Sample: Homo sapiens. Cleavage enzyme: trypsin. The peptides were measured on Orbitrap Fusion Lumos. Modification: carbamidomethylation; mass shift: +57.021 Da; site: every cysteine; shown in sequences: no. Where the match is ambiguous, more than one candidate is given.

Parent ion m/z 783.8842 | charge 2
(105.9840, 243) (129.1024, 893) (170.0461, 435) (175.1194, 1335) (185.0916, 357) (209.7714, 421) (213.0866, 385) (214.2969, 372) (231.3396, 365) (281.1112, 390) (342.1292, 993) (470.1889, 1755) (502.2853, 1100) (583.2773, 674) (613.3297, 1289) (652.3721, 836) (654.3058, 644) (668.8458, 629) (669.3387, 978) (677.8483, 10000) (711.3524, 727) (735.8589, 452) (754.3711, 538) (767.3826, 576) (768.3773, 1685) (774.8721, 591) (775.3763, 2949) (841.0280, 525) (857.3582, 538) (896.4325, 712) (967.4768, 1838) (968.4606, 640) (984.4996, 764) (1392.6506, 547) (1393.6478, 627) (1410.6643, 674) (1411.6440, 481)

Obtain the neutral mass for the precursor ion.
A neutral mass of 1565.754 Da follows from (m/z − 1.00728) × 2.

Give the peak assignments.
y1: 175.1194
a2: 185.0916
b2: 213.0866
b3: 342.1292
b4: 470.1889
y4: 502.2853
b5: 583.2773
y11++: 613.3297
b6: 654.3058
y12-H2O++: 668.8458
y12-NH3++: 669.3387
y12++: 677.8483
y6-NH3: 711.3524
y7-H2O: 767.3826
y7-NH3: 768.3773
precursor-H2O++: 774.8721
precursor-NH3++: 775.3763
y8-NH3: 896.4325
y9-NH3: 967.4768
y9: 984.4996
b13: 1392.6506
b13 13C: 1393.6478

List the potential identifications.
PDEQIAQGPENGRR (confident)

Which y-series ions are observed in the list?
y1, y4, y9, y11 and y12.

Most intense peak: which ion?
It is y12++ at m/z 677.8483: the last 12 residues (EQIAQGPENGRR), charge 2+.

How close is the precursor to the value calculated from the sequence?
The calculated m/z comes out at 783.8846, for an error of -0.5 ppm.

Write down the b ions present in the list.
b2, b3, b4, b5, b6 and b13.